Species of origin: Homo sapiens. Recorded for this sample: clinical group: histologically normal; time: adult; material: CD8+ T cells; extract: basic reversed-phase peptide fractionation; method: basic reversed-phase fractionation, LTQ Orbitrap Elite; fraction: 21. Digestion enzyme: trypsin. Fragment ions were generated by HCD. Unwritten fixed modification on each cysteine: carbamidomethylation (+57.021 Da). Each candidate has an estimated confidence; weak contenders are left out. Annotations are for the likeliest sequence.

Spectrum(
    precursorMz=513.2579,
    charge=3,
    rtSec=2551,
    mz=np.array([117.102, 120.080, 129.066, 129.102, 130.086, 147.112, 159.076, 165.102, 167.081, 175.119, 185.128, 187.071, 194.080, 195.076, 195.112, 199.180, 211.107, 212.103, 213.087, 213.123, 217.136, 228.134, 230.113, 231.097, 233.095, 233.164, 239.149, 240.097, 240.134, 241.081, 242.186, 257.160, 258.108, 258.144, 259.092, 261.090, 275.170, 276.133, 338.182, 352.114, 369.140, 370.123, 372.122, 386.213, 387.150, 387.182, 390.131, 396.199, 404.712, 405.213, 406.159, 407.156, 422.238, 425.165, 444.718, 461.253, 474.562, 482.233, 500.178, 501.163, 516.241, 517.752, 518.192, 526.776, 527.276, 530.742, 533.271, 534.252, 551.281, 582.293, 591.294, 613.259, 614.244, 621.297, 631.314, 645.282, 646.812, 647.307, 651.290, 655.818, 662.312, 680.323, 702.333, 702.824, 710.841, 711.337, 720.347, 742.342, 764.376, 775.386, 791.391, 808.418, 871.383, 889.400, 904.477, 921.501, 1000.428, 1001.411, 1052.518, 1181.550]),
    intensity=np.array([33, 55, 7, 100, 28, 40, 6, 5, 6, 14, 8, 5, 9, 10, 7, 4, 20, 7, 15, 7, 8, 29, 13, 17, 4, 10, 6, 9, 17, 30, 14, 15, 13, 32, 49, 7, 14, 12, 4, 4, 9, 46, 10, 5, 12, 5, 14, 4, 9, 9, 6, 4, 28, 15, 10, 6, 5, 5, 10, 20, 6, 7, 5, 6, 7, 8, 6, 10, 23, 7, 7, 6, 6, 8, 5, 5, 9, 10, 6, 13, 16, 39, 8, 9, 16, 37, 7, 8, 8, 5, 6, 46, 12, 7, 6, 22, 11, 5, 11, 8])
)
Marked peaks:
imm F: 120.080
y_1-H2O: 129.102
y_1-NH3: 130.086
y_1: 147.112
b_2-NH3: 211.107
b_2: 228.134
QE-CO internal: 230.113
EE-CO internal: 231.097
EM-CO internal: 233.095
QE-H2O internal: 240.097
EE-H2O internal: 241.081
LK internal: 242.186
y_2-H2O: 257.160
QE internal: 258.108
y_2-NH3: 258.144
EE internal: 259.092
EM internal: 261.090
y_2: 275.170
FQ internal: 276.133
QEE-H2O internal: 369.140
EEM-H2O internal: 372.122
QEE internal: 387.150
EEM internal: 390.131
y_6-NH3 2+: 396.199
y_6 2+: 404.712
y_3-NH3: 405.213
EEF internal: 406.159
y_3: 422.238
y_7 2+: 461.253
QEEM internal: 518.192
y_8 2+: 526.776
y_8 2+ iso1: 527.276
y_4-H2O: 533.271
y_4-NH3: 534.252
y_4: 551.281
y_9-H2O 2+: 582.293
y_9 2+: 591.294
y_10-H2O 2+: 646.812
y_10-NH3 2+: 647.307
y_10 2+: 655.818
y_5-H2O: 662.312
y_5: 680.323
y_11-H2O 2+: 710.841
y_11-NH3 2+: 711.337
y_6-NH3: 791.391
y_6: 808.418
y_7-NH3: 904.477
y_7: 921.501
Sequences that fit: {"VQEEMLKEEFQK": "99%"}
Calculated monoisotopic mass: 1536.7494 Da
Share of listed intensity explained: 66%
Source protein: Guanylate-binding protein 4 (GBP4, Q96PP9)
Observed mass: 1536.752 Da